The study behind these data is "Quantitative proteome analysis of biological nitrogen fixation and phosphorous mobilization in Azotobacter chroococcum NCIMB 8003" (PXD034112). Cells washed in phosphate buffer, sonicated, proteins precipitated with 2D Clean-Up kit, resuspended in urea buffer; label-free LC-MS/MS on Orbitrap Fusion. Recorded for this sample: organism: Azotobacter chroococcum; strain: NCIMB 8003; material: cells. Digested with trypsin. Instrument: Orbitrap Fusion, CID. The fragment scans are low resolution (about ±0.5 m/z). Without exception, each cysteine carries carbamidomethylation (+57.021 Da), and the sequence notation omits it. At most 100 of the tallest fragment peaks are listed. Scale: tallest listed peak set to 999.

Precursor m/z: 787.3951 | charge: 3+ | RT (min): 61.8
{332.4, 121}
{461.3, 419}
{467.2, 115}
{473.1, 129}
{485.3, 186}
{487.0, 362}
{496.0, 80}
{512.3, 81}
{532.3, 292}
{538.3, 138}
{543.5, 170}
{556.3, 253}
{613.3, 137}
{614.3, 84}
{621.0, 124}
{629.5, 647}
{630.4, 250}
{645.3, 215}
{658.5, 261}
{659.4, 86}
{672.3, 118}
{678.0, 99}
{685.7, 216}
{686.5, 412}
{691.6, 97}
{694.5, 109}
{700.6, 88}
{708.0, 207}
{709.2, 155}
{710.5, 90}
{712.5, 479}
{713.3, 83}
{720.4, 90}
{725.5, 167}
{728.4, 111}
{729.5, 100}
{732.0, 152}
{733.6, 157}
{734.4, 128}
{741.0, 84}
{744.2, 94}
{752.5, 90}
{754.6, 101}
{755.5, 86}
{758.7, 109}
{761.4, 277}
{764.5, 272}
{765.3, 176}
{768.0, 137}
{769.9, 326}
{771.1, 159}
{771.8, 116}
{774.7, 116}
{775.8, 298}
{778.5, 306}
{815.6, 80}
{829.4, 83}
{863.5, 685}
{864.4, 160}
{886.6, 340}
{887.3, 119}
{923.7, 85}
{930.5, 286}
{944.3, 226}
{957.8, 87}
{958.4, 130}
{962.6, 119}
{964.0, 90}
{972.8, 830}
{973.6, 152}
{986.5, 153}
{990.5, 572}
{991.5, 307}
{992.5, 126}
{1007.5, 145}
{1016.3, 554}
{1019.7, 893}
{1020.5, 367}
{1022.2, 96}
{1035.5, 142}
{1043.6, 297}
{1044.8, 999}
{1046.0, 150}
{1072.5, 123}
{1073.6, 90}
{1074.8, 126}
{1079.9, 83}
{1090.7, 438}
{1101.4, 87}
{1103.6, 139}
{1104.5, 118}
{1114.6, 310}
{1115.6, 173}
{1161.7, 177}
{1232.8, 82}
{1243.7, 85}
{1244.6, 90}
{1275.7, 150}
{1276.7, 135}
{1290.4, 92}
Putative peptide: HGQPWGDGHLGDLPALYVGADGK
Estimated confidence: 99%
Lower-ranked matches: none close
PTMs: none; Chemical formula: C106H154N30O32; Theoretical neutral mass: 2359.1345 Da; Intensity explained: 20%; Cleavages seen: 9 of 22; Order not shown by the fragments: H1-Q3, P4-G6, G8-H9, G11-D12, P14-A15, L16-V18, G19-K23
Ions assigned:
m/z 990.5: y10
m/z 1275.7: y13
m/z 1019.7: y20^2+
m/z 332.4: b6^2+
m/z 778.5: b7
m/z 487.0: b9^2+
m/z 629.5: b12^2+
m/z 769.9: b15^2+
m/z 957.8: b18^2+
m/z 543.5: b10^2+ or y11-H2O^2+
m/z 991.5: y10 M+1
m/z 1276.7: y13 M+1